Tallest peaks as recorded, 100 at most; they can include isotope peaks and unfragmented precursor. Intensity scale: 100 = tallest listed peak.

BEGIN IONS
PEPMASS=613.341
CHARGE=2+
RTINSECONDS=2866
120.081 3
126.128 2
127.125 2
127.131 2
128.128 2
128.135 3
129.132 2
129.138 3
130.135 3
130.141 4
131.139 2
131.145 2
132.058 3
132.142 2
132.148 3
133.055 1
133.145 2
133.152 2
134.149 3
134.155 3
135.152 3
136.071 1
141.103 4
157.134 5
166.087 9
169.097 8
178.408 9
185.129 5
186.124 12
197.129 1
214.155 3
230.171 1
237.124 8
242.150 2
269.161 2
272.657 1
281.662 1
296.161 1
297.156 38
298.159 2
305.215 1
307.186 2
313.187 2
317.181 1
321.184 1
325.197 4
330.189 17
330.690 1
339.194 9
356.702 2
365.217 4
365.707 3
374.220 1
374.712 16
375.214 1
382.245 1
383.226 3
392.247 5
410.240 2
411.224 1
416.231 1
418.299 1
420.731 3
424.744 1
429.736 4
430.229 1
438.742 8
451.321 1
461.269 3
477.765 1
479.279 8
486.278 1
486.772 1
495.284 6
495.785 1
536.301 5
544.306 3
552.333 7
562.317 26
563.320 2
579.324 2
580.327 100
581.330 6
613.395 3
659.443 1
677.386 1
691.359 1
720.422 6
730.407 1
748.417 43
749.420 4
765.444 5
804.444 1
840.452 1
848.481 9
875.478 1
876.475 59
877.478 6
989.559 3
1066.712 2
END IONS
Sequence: [TMTpro]-SSTPAQLAF
P(correct): 0.99
Molecular formula: C49[13C]7H89N11[15N]2O17; Calculated mass: 1224.6675 Da; Bonds covered: 8 of 8; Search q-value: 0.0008; Source protein: Host cell factor 1 (HCFC1, P51610); Location: 1940-1948; Taxon: Homo sapiens; Observed mass: 1224.667 Da; Cleavage: one end was not made by the enzyme
Ions assigned: [(120.08, "Imm-F"), (126.13, "tag reporter"), (127.13, "tag reporter"), (127.13, "tag reporter"), (128.13, "tag reporter"), (128.14, "tag reporter"), (129.13, "tag reporter"), (129.14, "tag reporter"), (130.14, "tag reporter"), (130.14, "tag reporter"), (131.14, "tag reporter"), (131.15, "tag reporter"), (132.14, "tag reporter"), (132.15, "tag reporter"), (133.15, "tag reporter"), (133.15, "tag reporter"), (134.15, "tag reporter"), (134.16, "tag reporter"), (135.15, "tag reporter"), (141.10, "internal PA-28"), (157.13, "internal LA-28"), (166.09, "y1"), (169.10, "internal PA"), (185.13, "internal LA"), (214.16, "internal QL-28"), (237.12, "y2"), (242.15, "internal QL"), (297.16, "internal PAQ"), (298.16, "internal PAQ isotope"), (305.22, "cleaved tag"), (313.19, "internal AQL"), (392.25, "b1"), (410.24, "internal PAQL"), (461.27, "b2-18"), (479.28, "b2"), (552.33, "a3"), (562.32, "b3-18"), (563.32, "b3-18 isotope"), (580.33, "b3"), (581.33, "b3 isotope"), (677.39, "b4"), (720.42, "a5"), (730.41, "b5-18"), (748.42, "b5"), (749.42, "b5 isotope"), (848.48, "a6"), (876.48, "b6"), (877.48, "b6 isotope"), (989.56, "b7")]

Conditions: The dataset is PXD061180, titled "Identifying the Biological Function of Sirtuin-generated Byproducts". Origin (species): Homo sapiens. Experimental condition: strain: HCT116; material: cell lysate; extract: soluble fraction after 48-58 °C heat gradient; multiplexed treatments: water control, O-acetyl-ADP-ribose, ADP-ribose, nicotinamide, NAD, AMP (1 mM each). The protease used was trypsin. Precursors were fragmented using HCD; instrument: Orbitrap Fusion Lumos.